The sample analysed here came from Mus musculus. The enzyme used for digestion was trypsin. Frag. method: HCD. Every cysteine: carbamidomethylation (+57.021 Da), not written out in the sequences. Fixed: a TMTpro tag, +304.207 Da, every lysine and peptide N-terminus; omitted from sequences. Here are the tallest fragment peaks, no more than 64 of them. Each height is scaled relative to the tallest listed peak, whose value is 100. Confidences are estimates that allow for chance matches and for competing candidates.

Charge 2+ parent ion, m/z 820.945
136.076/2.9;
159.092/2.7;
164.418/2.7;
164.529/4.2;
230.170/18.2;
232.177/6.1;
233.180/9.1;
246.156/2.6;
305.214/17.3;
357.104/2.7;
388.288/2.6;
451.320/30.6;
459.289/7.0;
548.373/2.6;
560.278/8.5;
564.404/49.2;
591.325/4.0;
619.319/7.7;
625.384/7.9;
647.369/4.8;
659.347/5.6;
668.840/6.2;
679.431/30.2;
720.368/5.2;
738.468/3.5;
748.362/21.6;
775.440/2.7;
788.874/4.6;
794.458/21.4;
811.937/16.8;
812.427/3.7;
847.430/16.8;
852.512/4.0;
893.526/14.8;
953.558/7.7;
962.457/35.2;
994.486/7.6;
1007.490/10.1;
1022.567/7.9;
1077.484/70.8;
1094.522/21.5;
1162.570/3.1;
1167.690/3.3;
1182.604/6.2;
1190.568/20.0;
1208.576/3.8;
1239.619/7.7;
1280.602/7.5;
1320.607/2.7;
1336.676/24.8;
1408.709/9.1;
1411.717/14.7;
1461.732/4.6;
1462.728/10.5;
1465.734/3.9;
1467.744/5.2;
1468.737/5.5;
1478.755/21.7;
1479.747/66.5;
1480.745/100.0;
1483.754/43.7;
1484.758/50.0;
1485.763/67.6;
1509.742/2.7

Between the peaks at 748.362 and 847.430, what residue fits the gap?
The spacing comes out at 99.068. That corresponds to valine (V), residue mass 99.068.

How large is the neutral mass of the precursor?
The value is 1639.875 Da, the product of (m/z − 1.00728) and 2.

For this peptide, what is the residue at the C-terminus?
Lysine [K].

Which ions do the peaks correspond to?
305.214: tag ion
451.320: y1
459.289: b2
564.404: y2
591.325: a3
619.319: b3
679.431: y3
720.368: a4
748.362: b4
794.458: y4
811.937: precursor-H2O²⁺
812.427: precursor-NH3²⁺
847.430: b5
893.526: y5
962.457: b6
1022.567: y6
1077.484: b7
1162.570: a8
1182.604: y7
1190.568: b8
1239.619: y8

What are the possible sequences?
{"PGCEVDDLK": 0.99}

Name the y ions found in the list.
y1, y2, y3, y4, y5, y6, y7 and y8.

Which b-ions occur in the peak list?
b2, b3, b4, b5, b6, b7 and b8.